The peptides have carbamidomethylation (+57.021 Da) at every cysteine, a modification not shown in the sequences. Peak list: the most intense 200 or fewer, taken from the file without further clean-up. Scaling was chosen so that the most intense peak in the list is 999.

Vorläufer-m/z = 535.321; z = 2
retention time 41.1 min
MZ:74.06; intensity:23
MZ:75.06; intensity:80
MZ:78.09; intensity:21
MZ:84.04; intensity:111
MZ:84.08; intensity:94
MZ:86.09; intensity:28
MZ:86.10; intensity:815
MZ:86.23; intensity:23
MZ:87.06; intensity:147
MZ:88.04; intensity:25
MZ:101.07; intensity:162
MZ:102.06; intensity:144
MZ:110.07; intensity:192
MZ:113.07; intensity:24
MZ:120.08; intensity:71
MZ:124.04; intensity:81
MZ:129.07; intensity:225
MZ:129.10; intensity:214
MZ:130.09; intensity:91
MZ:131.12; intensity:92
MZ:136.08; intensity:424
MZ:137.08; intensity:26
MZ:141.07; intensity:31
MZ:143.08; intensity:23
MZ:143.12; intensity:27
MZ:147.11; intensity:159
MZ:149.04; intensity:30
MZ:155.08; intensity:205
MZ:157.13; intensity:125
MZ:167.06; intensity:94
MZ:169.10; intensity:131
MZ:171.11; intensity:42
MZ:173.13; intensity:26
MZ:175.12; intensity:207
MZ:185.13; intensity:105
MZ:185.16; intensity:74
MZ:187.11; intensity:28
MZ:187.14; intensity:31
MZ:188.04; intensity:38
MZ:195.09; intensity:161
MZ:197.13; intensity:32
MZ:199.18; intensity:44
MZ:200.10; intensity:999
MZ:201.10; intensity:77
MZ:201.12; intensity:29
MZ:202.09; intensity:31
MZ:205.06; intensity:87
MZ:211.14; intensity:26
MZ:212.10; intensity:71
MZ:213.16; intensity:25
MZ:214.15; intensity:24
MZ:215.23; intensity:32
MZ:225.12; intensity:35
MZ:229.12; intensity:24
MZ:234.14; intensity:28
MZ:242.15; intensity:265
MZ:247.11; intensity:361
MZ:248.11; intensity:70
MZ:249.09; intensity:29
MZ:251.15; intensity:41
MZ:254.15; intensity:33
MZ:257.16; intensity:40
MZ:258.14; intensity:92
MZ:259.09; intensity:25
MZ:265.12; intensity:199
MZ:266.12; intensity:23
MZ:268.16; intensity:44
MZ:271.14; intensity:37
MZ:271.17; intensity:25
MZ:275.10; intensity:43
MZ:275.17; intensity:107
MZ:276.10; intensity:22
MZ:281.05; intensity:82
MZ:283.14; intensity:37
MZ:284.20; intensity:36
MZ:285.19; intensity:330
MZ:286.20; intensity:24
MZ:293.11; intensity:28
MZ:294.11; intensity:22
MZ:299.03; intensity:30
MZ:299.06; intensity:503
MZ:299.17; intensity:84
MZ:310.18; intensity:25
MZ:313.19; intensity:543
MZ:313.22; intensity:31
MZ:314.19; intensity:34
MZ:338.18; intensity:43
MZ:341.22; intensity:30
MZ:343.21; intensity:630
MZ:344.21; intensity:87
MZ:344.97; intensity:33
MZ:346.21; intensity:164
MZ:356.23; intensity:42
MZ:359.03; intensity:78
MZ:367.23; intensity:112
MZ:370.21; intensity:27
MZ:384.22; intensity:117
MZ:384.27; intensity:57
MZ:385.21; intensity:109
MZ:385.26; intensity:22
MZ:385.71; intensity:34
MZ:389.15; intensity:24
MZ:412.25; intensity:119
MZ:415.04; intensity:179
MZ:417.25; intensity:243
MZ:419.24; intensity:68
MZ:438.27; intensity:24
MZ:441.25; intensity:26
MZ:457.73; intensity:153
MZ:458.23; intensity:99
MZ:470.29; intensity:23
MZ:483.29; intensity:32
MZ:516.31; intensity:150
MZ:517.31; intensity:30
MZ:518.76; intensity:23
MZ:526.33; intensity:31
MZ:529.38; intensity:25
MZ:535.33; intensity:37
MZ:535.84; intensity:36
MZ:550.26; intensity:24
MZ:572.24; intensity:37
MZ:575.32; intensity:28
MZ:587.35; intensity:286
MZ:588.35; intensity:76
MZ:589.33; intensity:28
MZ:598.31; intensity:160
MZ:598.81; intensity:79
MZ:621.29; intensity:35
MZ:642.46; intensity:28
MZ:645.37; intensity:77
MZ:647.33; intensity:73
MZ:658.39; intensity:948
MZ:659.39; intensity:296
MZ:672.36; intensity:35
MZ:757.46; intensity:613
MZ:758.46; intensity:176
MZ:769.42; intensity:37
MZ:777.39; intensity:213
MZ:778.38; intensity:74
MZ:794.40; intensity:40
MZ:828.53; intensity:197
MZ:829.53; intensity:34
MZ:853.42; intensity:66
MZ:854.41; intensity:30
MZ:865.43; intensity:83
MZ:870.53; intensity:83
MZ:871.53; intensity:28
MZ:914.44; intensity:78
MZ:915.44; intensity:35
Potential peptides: {"GAALVAAVAAQK": 0.99}
Modified residues: none
Elemental formula: C47H84N14O14
Share of listed intensity explained: 50%
Bond coverage: 10 of 11
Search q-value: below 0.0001
Neutral mass: 1068.627 Da
Stretches of unproven order: G1-A2
Peak annotations: b3 = 200.10, y7 = 658.39, imm(L/I) = 86.10, y8 = 757.46, b4 = 313.19, a4 = 285.19, y7 isotope = 659.39, y6 = 587.35, VAA internal = 242.15, y4 = 417.25, b2 = 129.07, y1-H2O = 129.10, y8 isotope = 758.46, y3 = 346.21, a2 = 101.07, y1 = 147.11, y5 = 516.31, AL-CO internal = 157.13, b5 = 412.25, imm(Q-NH3) = 84.04, y2 = 275.17, AL internal = 185.13, imm(K-NH3) = 84.08, y2-NH3 = 258.14, y1-NH3 = 130.09, y9 = 870.53, b3 isotope = 201.10, y6 isotope = 588.35, LV-CO internal = 185.16, VA internal = 171.11, y2-H2O = 257.16, AAQ internal = 271.14, ALV internal = 284.20, b4 isotope = 314.19, b6 = 483.29, VAAV internal = 341.22, y5 isotope = 517.31, y9 isotope = 871.53, VA-CO internal = 143.12, VAAQ internal = 370.21, LV internal = 213.16, a4 isotope = 286.20, AA internal = 143.08
Probably mixed in: EYNPAIHGVYDPAR [z=3] - y1 = 175.12, b2 = 293.11, y3 = 343.21, y4 = 458.23, y7 = 777.39, y8 = 914.44

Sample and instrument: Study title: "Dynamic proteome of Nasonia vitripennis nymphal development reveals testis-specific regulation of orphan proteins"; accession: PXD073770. The sample analysed here came from Nasonia vitripennis. Enzymatic digestion was performed using trypsin. Spectra from Q Exactive HF.